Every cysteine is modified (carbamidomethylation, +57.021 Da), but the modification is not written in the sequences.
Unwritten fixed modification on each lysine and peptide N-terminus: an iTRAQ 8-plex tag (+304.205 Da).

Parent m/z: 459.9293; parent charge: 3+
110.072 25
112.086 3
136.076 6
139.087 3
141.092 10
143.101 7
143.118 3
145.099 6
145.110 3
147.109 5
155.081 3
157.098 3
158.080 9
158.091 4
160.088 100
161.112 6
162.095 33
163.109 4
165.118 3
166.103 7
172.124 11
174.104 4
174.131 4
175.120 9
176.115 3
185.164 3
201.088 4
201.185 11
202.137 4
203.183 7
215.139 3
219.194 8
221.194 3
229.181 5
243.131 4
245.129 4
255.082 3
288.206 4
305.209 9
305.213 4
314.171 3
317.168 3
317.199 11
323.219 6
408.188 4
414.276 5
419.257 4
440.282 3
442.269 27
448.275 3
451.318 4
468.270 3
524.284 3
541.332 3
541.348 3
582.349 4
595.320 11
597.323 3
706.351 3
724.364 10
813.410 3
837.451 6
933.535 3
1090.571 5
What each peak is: 110.072 [imm. H], 112.086 [imm. R-17], 136.076 [imm. Y], 158.091 [y1-17], 175.120 [y1], 245.129 [y2-17], 305.213 [whole tag], 314.171 [int. IEA], 408.188 [y3-17], 414.276 [a1], 442.269 [b1], 524.284 [y4], 541.332 [b2], 595.320 [y5], 706.351 [y6-18], 724.364 [y6], 837.451 [y7]
Proposed peptide: HVIEAVYSR
Confidence: 0.99
PTMs: only the fixed ones
Formula: C55[13C]7H100N17[15N]O17
Monoisotopic mass: 1376.7719 Da
Error: -4.2 ppm
Intensity explained: 27%
Backbone bonds with an ion: 6 of 8
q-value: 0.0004
Protein: Protein phosphatase 1B (Ppm1b, P36993)
Residues: 361-369
Order not fixed by the main ion series: V6-S8

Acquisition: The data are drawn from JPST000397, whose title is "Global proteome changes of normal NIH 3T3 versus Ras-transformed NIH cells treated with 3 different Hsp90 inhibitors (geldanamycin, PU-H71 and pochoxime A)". The biological material was derived from Mus musculus. Sample details: material: cultured fibroblast cells; time: 24 h treatment; medium: DMEM with 10% fetal bovine serum; mixed in run: normal NIH-3T3 and Ras-transformed NIH-3T3 cells treated with vehicle (DMSO), geldanamycin, PU-H71 or pochoxime A. The protease used was trypsin. Spectra from TripleTOF 5600.